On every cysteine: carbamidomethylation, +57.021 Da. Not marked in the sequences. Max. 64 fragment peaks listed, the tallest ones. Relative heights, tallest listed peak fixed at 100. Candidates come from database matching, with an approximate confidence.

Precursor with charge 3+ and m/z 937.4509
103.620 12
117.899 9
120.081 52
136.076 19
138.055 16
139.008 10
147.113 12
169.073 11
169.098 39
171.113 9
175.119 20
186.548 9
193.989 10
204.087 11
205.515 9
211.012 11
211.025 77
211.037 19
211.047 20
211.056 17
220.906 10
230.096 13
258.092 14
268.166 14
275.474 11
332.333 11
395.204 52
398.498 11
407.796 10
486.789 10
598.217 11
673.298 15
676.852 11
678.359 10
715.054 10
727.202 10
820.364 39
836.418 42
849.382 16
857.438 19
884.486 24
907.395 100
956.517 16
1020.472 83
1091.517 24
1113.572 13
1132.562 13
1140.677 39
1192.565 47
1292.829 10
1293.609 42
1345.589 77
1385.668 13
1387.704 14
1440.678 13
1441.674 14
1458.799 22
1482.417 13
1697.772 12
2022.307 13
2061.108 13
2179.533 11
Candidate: AVSTGVQAGIPMPCFTTALSFYDGYR selected as M+1 (0.90)
PTMs: only the fixed ones
Share of listed intensity explained: 46%
Backbone bonds with an ion: 13 of 25
Taxon: Homo sapiens
Residues whose order the peaks leave open: A1-V2, S3-I10, P11-M12, P13-C14, Y22-D23, G24-Y25
Peak assignments:
103.620 12 "?"
117.899 9 "?"
120.081 52 "immonium F"
136.076 19 "immonium Y"
138.055 16 "?"
139.008 10 "?"
147.113 12 "?"
169.073 11 "?"
169.098 39 "?"
171.113 9 "b2"
175.119 20 "y1"
186.548 9 "?"
193.989 10 "?"
204.087 11 "?"
205.515 9 "?"
211.012 11 "?"
211.025 77 "?"
211.037 19 "?"
211.047 20 "?"
211.056 17 "?"
220.906 10 "?"
230.096 13 "internal-PC-CO"
258.092 14 "internal-PC"
268.166 14 "internal-GIP"
275.474 11 "?"
332.333 11 "?"
395.204 52 "y3"
398.498 11 "?"
407.796 10 "?"
486.789 10 "?"
598.217 11 "?"
673.298 15 "y5"
676.852 11 "?"
678.359 10 "?"
715.054 10 "?"
727.202 10 "?"
820.364 39 "y6"
836.418 42 "?"
849.382 16 "y14++"
857.438 19 "?"
884.486 24 "b10"
907.395 100 "y7"
956.517 16 "?"
1020.472 83 "y8"
1091.517 24 "y9"
1113.572 13 "?"
1132.562 13 "?"
1140.677 39 "?"
1192.565 47 "y10"
1292.829 10 "?"
1293.609 42 "y11"
1345.589 77 "?"
1385.668 13 "?"
1387.704 14 "?"
1440.678 13 "y12"
1441.674 14 "y12 13C"
1458.799 22 "?"
1482.417 13 "?"
1697.772 12 "y14"
2022.307 13 "?"
2061.108 13 "?"
2179.533 11 "?"

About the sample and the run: The sample was sourced from Homo sapiens. Recorded for this sample: material: stimulated saliva; extract: LysC and trypsin digest; method: nano-LC C18 reversed phase, Q Exactive HF, top12 DDA HCD. enzyme=trypsin. Fragmentation technique: HCD.